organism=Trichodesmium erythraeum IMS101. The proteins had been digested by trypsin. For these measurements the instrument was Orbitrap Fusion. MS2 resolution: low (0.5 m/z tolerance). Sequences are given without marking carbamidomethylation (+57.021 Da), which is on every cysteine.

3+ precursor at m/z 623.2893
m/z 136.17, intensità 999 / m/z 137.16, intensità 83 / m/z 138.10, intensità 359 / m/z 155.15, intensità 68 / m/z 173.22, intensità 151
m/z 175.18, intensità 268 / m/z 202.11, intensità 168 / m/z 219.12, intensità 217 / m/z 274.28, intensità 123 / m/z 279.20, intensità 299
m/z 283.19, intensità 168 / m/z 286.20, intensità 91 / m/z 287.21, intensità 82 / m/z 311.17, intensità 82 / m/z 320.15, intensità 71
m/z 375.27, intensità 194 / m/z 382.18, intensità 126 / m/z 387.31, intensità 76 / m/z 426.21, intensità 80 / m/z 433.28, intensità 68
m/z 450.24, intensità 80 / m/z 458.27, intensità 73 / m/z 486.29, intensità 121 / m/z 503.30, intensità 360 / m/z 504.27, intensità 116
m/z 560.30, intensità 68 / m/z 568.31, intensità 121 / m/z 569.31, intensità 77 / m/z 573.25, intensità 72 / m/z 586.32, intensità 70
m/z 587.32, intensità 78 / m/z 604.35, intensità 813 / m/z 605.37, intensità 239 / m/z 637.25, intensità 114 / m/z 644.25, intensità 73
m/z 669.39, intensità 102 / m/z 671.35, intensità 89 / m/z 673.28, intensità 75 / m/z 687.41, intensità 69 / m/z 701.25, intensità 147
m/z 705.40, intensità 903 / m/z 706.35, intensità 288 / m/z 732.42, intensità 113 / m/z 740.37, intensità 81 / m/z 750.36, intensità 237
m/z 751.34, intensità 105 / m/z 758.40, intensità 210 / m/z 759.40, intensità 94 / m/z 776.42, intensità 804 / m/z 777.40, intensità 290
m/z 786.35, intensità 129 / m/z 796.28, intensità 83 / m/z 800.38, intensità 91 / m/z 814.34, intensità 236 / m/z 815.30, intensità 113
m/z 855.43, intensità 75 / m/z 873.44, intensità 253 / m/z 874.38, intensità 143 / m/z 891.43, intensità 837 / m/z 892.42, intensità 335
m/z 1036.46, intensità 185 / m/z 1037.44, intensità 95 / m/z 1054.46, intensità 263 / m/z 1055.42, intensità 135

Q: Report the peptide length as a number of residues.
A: The peptide is 16 residues long.

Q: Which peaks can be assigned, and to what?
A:
175.18,y1+
274.28,y2+
375.27,y3+
503.30,y4+
604.35,y5+
705.40,y6+
776.42,y7+
891.43,y8+
1054.46,y9+
219.12,b2+
382.18,b3+
644.25,b5+
701.25,b6+
814.34,b7+
486.29,y4-NH3+
586.32,y5-H2O+
587.32,y5-NH3+
687.41,y6-H2O+
758.40,y7-H2O+
873.44,y8-H2O+
1036.46,y9-H2O+
796.28,b7-H2O+
573.25,b10-H2O++
673.28,a6+
786.35,a7+
136.17,Imm-Y
504.27,y4+ iso1
605.37,y5+ iso1
706.35,y6+ iso1
777.40,y7+ iso1
815.30,b7+ iso1
874.38,y8-H2O+ iso1
892.42,y8+ iso1
1037.44,y9-H2O+ iso1
1055.42,y9+ iso1

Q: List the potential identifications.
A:
1. AM(ox)YFDGLYDATTQTVR - 0.99

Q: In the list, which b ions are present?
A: b2, b3, b5, b6 and b7.

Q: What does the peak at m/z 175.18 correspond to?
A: That peak, m/z 175.18, is y1+: the last residue (R), charge 1+.

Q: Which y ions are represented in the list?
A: y1, y2, y3, y4, y5, y6, y7, y8 and y9.